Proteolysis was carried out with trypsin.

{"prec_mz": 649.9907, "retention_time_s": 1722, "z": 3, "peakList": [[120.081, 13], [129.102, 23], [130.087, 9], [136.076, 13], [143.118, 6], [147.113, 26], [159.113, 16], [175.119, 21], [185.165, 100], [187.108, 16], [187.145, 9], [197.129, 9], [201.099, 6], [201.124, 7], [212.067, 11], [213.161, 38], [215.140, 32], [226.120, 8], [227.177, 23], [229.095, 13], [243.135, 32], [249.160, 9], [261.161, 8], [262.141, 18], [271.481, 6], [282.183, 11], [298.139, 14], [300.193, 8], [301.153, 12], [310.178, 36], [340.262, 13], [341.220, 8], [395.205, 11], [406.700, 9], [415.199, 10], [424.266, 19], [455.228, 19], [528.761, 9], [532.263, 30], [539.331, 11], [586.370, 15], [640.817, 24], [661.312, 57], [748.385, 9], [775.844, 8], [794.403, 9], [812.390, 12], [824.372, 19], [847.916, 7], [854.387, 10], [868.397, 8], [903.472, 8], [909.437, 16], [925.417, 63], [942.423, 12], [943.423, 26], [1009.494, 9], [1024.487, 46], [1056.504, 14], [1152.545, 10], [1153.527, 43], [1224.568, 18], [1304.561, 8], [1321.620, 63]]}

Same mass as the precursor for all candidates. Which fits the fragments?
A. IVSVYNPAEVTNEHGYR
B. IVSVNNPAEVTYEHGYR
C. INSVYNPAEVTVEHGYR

IVSVNNPAEVTYEHGYR, choice B. Number of matched b and y ions: 7 for A, 12 for B and 4 for C.

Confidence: almost certain
Peak assignments: 136.076 -> imm. Y, 159.113 -> int. VS-CO, 175.119 -> y1, 185.165 -> a2, 187.108 -> int. VS, 201.099 -> int. NN-CO, 201.124 -> int. VT, 213.161 -> b2, 229.095 -> int. NN, 282.183 -> b3-H2O, 298.139 -> int. PAE, 300.193 -> b3, 301.153 -> int. SVN, 395.205 -> y3, 532.263 -> y4, 661.312 -> y5, 824.372 -> y6, 909.437 -> y16-NH3^2+, 925.417 -> y7, 1024.487 -> y8, 1153.527 -> y9, 1224.568 -> y10, 1321.620 -> y11